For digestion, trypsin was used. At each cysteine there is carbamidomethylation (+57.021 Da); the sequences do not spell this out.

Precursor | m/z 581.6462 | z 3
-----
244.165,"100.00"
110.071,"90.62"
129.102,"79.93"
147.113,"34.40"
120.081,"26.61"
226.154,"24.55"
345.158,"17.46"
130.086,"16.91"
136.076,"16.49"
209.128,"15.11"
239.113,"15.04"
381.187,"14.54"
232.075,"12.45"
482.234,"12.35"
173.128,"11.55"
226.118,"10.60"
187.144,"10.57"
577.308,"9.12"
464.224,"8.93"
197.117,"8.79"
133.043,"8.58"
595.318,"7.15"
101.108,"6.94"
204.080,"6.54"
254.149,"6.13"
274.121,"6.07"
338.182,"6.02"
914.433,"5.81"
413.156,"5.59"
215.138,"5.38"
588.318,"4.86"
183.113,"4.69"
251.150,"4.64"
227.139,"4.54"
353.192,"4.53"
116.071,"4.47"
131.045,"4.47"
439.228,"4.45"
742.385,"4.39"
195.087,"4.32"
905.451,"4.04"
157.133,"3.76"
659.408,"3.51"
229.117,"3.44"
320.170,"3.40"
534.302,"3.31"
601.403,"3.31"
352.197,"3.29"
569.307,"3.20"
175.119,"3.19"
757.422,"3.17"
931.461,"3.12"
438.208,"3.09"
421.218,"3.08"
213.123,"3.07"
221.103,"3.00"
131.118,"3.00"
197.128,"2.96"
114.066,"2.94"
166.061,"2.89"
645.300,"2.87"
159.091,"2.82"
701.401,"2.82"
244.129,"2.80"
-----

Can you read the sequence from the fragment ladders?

The precursor ion (m/z 581.6462, charge 3+) has a neutral mass of 1741.917 Da.

Starting from water plus a proton (19.018), the y series reads from the C-terminus:
y1 147.113: +128.095 = K
y2 244.165: +97.052 = P
y ion 588.318: +344.153 = an unread stretch
y ion 701.401: +113.083 = L/I
Delta (MH+ - last y): 1041.52 = an unread stretch

b ladder from the N-terminus, baseline proton = 1.007:
b1 131.045: +130.038 = S with the terminal +43.01
b2 244.129: +113.084 = L/I
b3 381.187: +137.058 = H
b4 482.234: +101.047 = T
b5 595.318: +113.084 = L/I
b6 742.385: +147.067 = F
b8 914.433: +172.048 = perhaps D + G (order unknown)

Across the two ladders, b 914.433 to the complement of y 701.401: 128.10 = K

Sequence with mass gaps: [Carbamyl]-SLHTLF[172.048 Da]KL[344.153 Da]PK. Any L could be I.

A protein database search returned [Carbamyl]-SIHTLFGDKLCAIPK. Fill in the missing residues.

GD accounts for the 172.048 gap (calc. 172.048).
C[Carbamidomethyl]AI accounts for the 344.153 gap (calc. 344.152).
Total: 1741.919 Da calculated, 1741.917 Da from the precursor.

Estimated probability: 90%
Fragment annotation: y1 at 147.113, y2 at 244.165, y5 at 588.318, y6 at 701.401, b1 at 131.045, b2 at 244.129, b3 at 381.187, b4 at 482.234, b5 at 595.318, b6 at 742.385, b8 at 914.433, y1-18 at 129.102, y1-17 at 130.086, y2-18 at 226.154, y2-17 at 227.139, b2-18 at 226.118, b4-18 at 464.224, b5-18 at 577.308, b10-18^2 at 569.307, a3 at 353.192, internal-TL-28 at 187.144, internal-TL-18 at 197.128, internal-CA-28 at 204.080, internal-TL at 215.138, internal-HT-18 at 221.103, internal-CA at 232.075, internal-HT at 239.113, internal-IH at 251.150, internal-LC at 274.121, internal-LCA at 345.158, internal-IHT at 352.197, immonium K at 101.108, immonium H at 110.071, immonium F at 120.081, immonium C(cam) at 133.043